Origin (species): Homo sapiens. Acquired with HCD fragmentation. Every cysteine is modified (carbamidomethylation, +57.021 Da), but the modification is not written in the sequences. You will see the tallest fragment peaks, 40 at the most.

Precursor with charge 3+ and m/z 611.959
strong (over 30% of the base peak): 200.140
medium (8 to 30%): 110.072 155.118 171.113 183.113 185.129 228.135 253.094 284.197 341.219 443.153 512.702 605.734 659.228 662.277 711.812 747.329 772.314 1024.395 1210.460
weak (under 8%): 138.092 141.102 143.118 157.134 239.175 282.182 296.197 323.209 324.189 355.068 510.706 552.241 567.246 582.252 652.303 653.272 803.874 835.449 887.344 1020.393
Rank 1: NLIAVLGEHDLSEHDGD (confidence 0.99)
Mods: none
Elemental formula: C77H120N22O30
Theoretical neutral mass: 1832.8541 Da
Source protein: Coagulation factor VII (F7, P08709)
Location: 263-279
Neutral mass: 1832.855 Da
Residues whose order the peaks leave open: N1-L2, G7-E8, S12-E13, H14-D17
What each peak is: {"443.153": "y4", "659.228": "y6", "772.314": "y7", "887.344": "y8", "1024.395": "y9", "512.702": "y9²⁺", "1210.460": "y11", "605.734": "y11²⁺", "662.277": "y12²⁺", "711.812": "y13²⁺", "747.329": "y14²⁺", "803.874": "y15²⁺", "228.135": "b2", "341.219": "b3", "653.272": "y12-H2O²⁺", "323.209": "b3-H2O", "324.189": "b3-NH3", "200.140": "a2", "143.118": "AV-CO internal", "157.134": "IA-CO internal", "171.113": "AV internal", "185.129": "IA internal", "253.094": "HD internal", "284.197": "IAV internal", "110.072": "imm(H)"}